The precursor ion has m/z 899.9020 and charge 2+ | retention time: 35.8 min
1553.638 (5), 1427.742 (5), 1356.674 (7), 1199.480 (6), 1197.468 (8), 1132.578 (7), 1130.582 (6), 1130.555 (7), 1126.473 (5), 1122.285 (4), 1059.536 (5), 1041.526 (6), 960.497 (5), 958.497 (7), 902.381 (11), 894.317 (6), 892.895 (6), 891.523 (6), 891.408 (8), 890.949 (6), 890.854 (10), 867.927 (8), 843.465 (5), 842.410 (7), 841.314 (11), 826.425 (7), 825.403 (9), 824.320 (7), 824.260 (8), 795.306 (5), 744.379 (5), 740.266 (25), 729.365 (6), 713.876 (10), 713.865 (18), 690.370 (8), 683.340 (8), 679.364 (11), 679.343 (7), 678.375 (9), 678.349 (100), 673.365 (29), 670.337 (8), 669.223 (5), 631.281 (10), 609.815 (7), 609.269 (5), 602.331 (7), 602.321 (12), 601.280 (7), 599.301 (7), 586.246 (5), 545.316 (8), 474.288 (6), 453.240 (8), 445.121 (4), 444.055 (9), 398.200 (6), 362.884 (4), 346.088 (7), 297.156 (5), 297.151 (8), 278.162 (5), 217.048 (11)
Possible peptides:
1) Y(ph)EAPQATDGLAGALDAR (99%)
Mods: phosphorylation on Y1 | Precursor mass error: -2.2 ppm | Matched intensity: 44% | Backbone bonds with an ion: 9 of 16 | From protein: Target of Myb1 membrane trafficking protein (TOM1, O60784)
Peaks accounted for: 602.321 y6, 673.365 y7, 843.465 y9, 958.497 y10, 1059.536 y11, 1130.582 y12, 678.349 y14^2, 713.865 y15^2, 669.223 b5, 740.266 b6, 841.314 b7, 1197.468 b11, 1553.638 b15, 1041.526 y11-H2O, 891.408 p-NH3^2, 297.156 internal-APQ, 398.200 internal-PQAT

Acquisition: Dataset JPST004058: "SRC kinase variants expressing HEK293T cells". organism=Homo sapiens. Recorded for this sample: strain: HEK293T; material: cell lysate; extract: TiO2 phosphopeptide enrichment. Proteins were proteolysed with trypsin.